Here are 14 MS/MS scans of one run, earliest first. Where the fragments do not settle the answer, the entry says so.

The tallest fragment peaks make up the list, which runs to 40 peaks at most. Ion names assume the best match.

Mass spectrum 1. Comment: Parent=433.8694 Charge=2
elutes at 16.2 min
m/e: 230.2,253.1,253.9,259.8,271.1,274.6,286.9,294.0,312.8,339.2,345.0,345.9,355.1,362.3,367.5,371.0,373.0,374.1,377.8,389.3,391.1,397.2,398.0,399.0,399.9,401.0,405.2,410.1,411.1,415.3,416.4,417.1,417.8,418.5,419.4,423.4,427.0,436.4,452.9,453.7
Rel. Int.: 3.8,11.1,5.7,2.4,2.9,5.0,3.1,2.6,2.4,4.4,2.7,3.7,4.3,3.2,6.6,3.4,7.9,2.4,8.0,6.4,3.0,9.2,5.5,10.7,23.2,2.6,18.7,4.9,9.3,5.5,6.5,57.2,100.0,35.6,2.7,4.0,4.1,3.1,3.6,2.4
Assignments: none
Candidate sequences: no reliable match

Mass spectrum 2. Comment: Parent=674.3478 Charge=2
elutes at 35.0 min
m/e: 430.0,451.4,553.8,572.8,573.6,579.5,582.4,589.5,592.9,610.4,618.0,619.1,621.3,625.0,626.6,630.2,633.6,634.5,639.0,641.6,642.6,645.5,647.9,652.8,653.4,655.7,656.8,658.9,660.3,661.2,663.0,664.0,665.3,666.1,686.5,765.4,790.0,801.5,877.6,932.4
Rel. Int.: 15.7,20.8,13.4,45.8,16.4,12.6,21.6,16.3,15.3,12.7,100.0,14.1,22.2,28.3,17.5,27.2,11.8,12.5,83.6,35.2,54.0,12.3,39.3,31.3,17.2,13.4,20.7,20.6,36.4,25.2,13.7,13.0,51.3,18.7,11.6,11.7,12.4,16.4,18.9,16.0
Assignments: none
Candidate sequences: unassigned

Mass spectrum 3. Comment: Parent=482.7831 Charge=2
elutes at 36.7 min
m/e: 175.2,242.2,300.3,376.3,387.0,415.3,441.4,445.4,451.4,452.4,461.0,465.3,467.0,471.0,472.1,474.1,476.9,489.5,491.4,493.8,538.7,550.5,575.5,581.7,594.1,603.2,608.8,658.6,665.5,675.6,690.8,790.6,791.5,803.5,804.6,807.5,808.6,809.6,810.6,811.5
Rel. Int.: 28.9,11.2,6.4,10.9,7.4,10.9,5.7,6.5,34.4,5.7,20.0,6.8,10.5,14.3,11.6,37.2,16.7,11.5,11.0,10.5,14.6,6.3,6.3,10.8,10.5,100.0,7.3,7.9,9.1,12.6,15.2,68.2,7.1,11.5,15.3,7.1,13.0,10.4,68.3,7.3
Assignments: none
Candidate sequences: none found

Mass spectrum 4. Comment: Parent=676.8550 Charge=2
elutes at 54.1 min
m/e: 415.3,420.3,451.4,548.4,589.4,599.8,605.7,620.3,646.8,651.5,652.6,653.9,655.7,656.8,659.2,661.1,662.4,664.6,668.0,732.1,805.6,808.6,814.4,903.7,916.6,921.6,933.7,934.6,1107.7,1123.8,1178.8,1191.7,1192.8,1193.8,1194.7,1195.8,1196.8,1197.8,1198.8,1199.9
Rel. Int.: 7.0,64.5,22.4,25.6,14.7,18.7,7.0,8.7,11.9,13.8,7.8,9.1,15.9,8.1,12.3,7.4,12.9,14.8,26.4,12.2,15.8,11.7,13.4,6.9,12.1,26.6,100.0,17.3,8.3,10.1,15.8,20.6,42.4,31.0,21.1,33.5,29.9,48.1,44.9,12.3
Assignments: none
Candidate sequences: unassigned

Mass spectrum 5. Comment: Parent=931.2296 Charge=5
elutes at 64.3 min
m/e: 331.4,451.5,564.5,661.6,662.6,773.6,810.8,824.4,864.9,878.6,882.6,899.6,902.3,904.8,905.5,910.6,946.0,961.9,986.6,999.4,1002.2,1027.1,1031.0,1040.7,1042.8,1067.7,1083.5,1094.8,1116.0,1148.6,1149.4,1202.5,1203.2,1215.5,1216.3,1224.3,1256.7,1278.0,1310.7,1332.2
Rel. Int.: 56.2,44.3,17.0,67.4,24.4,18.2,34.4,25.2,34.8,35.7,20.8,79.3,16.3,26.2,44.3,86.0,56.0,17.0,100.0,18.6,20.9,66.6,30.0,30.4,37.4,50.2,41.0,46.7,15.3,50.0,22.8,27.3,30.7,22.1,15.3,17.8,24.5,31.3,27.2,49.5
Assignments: none
Candidate sequences: no confident match

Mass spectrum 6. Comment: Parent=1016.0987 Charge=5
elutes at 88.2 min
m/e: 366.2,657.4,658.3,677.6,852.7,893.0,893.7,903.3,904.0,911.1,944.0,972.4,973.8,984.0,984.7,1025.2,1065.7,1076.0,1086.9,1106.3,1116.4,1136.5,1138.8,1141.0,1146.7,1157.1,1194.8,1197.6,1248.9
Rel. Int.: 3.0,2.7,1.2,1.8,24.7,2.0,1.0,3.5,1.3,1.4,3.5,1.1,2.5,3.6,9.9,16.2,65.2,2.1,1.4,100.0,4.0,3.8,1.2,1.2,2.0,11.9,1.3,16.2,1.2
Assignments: none
Candidate sequences: unidentified

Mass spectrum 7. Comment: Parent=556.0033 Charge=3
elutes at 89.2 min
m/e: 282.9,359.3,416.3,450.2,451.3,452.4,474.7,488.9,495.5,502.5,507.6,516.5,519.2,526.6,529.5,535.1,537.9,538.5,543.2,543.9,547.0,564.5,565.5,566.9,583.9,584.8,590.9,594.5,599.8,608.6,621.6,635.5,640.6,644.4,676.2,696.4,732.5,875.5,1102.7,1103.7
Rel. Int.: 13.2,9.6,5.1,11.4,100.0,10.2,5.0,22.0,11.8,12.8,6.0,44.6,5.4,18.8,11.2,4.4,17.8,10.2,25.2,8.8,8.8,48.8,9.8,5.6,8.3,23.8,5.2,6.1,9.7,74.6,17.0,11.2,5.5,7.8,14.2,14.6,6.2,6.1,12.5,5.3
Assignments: none
Candidate sequences: none found

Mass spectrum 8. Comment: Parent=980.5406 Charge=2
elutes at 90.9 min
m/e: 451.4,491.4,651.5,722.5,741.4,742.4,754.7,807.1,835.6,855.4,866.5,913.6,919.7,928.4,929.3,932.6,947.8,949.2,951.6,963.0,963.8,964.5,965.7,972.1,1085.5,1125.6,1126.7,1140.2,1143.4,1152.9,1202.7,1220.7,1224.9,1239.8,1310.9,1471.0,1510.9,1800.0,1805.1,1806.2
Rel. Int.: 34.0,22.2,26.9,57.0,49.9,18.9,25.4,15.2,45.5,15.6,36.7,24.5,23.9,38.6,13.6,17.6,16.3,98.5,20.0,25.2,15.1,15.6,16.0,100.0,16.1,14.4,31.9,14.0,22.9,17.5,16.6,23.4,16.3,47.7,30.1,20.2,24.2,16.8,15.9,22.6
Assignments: none
Candidate sequences: not identified

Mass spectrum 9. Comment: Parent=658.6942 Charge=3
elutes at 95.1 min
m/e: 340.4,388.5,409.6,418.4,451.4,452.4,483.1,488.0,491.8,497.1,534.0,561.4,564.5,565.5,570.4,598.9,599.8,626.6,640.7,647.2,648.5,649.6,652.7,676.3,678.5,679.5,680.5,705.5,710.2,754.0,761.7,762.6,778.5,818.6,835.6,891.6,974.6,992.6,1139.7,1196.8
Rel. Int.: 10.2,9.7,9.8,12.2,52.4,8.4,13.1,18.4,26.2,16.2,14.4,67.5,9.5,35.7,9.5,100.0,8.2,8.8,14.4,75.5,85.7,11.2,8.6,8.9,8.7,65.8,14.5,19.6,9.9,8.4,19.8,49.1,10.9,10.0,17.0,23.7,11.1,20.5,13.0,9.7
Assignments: none
Candidate sequences: no peptide assigned

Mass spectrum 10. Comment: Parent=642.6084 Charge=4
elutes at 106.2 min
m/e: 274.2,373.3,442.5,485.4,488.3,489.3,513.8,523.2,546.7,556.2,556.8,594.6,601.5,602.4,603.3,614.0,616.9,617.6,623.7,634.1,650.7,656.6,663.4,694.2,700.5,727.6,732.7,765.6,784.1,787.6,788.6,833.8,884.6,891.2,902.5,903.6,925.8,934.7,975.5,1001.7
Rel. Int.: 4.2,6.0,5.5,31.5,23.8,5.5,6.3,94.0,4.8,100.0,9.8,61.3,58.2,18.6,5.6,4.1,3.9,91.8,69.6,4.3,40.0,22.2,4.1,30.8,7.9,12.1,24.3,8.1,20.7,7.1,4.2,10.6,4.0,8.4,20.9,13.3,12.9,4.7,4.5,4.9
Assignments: none
Candidate sequences: not identified

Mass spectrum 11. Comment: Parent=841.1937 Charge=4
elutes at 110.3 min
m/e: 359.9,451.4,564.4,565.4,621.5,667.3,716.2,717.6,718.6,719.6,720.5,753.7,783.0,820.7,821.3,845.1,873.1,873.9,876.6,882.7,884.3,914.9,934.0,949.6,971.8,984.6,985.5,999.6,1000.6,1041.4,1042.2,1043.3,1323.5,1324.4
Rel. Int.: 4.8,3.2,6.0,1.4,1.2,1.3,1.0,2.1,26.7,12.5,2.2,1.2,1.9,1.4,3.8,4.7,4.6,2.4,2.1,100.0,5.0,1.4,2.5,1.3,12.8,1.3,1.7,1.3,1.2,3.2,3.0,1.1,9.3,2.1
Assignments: y_1 +K[TMTpro] = 451.4 | y_4 +PGL = 718.6 | y_4++ = 359.9 | y_4 iso1 = 719.6
Candidate sequences:
  [TMTpro]-GSDPSTHQRPPSEMADFLSDAIPGLK[TMTpro] (highly likely)
Monoisotopic mass: 3360.7269 Da; Protein match: TBC1 domain family member 15 (TBC1D15, Q8TC07); Taxon: Homo sapiens

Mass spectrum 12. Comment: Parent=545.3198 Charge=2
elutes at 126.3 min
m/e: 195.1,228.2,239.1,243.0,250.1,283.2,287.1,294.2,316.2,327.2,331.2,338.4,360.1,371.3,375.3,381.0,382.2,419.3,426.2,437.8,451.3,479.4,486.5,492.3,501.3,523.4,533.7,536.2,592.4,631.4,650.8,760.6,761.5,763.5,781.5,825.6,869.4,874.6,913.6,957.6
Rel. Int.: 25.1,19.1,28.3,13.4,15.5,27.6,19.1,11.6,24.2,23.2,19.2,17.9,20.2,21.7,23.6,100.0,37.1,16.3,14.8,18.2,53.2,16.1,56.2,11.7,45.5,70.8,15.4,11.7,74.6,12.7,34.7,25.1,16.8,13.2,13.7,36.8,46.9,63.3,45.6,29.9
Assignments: none
Candidate sequences: none found

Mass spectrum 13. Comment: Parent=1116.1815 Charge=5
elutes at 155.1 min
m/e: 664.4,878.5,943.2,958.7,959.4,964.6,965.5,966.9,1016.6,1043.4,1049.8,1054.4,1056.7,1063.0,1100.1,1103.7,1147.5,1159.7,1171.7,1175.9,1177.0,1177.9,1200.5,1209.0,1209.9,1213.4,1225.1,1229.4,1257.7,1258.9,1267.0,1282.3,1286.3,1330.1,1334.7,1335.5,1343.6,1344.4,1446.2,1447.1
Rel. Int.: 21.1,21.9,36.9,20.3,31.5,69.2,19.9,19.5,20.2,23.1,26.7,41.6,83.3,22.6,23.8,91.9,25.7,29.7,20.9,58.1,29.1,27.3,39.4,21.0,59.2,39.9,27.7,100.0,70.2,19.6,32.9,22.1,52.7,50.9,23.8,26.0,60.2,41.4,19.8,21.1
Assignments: none
Candidate sequences: none found

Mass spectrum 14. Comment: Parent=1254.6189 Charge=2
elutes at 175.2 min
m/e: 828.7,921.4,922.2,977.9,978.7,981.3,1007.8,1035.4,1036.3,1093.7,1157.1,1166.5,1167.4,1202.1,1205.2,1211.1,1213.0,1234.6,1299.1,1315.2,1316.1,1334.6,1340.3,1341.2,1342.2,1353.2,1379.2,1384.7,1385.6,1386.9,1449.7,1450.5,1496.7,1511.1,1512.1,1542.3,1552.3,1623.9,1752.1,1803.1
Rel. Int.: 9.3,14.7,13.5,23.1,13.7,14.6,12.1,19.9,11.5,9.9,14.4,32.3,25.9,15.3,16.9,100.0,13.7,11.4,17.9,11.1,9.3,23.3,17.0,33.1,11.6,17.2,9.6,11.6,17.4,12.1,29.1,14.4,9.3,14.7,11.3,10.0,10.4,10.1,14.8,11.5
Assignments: none
Candidate sequences: not identified

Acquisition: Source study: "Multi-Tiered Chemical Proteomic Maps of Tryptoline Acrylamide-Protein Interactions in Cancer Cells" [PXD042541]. The sample was taken from Homo sapiens. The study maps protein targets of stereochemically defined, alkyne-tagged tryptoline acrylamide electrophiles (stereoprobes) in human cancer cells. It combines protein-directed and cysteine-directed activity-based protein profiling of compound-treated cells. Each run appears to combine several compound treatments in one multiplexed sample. Conditions of this sample: strain: Ramos; material: cells. Digested with trypsin. Frag. method: CID. Fragment tolerance: 0.5 m/z.